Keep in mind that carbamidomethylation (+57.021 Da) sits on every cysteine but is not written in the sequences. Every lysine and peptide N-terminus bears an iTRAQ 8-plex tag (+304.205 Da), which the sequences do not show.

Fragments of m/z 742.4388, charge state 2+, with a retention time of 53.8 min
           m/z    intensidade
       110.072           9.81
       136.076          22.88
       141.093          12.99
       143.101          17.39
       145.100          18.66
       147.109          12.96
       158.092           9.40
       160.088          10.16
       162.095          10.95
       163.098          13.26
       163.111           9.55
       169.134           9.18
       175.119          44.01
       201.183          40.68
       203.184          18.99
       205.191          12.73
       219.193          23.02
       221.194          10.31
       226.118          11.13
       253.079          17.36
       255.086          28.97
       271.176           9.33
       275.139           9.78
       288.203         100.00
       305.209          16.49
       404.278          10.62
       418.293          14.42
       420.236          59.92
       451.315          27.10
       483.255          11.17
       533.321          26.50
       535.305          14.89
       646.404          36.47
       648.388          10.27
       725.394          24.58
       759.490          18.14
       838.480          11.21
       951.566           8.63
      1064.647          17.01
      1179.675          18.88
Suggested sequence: DLLLPQPDLR (firm)
Theoretical neutral mass: 1482.8713 Da; Precursor mass error: -5.5 ppm; Explained intensity: 48%; Bond coverage: 6 of 9; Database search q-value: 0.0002
Fragment matches: y1 = 175.12; y2 = 288.20; y6 = 725.39; y7 = 838.48; y8 = 951.57; y9 = 1064.65; b1 = 420.24; b2 = 533.32; b3 = 646.40; b4 = 759.49; y1-NH3 = 158.09; y2-NH3 = 271.18; y4-NH3 = 483.26; internal PQ = 226.12

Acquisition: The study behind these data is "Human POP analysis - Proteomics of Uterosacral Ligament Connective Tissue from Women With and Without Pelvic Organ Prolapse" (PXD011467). Species of origin: Homo sapiens. Experimental condition: material: uterosacral ligament connective tissue. Cleavage enzyme: trypsin. The instrument used was Q Exactive.